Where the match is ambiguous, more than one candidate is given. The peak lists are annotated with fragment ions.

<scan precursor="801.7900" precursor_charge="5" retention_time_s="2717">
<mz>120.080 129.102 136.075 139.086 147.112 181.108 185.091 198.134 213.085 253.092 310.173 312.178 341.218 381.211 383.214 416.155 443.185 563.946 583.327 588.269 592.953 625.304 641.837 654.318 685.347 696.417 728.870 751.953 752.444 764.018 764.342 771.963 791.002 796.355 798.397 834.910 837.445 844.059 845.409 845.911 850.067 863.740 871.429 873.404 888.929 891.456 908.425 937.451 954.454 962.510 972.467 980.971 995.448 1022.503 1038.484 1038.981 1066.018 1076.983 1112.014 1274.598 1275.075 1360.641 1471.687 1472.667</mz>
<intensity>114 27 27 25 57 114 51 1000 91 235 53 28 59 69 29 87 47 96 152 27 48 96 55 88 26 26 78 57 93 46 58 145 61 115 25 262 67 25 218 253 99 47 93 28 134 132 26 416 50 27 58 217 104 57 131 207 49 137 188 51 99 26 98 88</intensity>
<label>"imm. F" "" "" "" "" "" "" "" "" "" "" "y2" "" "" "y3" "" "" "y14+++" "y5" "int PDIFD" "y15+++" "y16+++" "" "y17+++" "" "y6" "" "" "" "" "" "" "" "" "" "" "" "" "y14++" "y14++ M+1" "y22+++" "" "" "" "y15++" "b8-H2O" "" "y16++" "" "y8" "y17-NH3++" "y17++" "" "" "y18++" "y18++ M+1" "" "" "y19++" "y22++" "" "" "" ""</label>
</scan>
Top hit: (ac)-RPPSQSLTSSSLSSPDIFDSPSPEEDKEEHISLAHR (confidence 90%)
Modified residues: acetylation on the N-terminus
Theoretical neutral mass: 4003.9035 Da
Precursor error: +2.5 ppm
Matched intensity: 42%
Cleavages seen: 12 of 35
Protein: SH3 domain-containing kinase-binding protein 1 (SH3KBP1, Q96B97)
Organism: Homo sapiens
Measured neutral mass: 4003.914 Da
Order taken from the database: R1-S14, P15-I17, P23-E28, E29-H30, S32-L33, H35-R36

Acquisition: Sample species: Homo sapiens. Proteins were subjected to digestion with trypsin. Fragmented using HCD.